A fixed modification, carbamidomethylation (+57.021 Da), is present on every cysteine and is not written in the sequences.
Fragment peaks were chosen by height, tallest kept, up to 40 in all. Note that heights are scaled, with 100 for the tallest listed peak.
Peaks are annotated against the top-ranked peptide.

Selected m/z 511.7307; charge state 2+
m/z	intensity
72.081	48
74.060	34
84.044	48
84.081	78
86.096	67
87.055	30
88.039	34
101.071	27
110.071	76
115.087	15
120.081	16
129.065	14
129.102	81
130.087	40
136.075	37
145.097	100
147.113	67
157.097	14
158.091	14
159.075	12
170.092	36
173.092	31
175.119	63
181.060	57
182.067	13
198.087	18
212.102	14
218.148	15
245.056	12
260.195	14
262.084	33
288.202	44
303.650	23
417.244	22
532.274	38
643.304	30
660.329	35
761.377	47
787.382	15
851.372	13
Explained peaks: 74.060 imm(T), 84.044 imm(E-H2O), 86.096 imm(L/I), 87.055 a1, 88.039 imm(D), 101.071 imm(Q), 158.091 y1-NH3, 175.119 y1, 198.087 b2-CH4SO, 245.056 b2-NH3, 262.084 b2, 288.202 y2, 417.244 y3, 532.274 y4, 643.304 y5-NH3, 660.329 y5, 761.377 y6
Match: NM(ox)TQDELR, probability 99%
Mods: oxidation on M2 | Elemental formula: C39H67N13O17S | Monoisotopic mass: 1021.4499 Da | Mass error: -2.9 ppm | Bonds covered: 6 of 7 | From protein: ELAV-like protein 1 (ELAVL1, Q15717) | Location: 30-37 | Organism: Homo sapiens | Termini: one end was not made by the enzyme | Stretches of unproven order: N1-M2

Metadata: Species in the dataset: Caenorhabditis elegans and Homo sapiens. The enzyme used for digestion was trypsin. Measured on Q Exactive HF (HCD).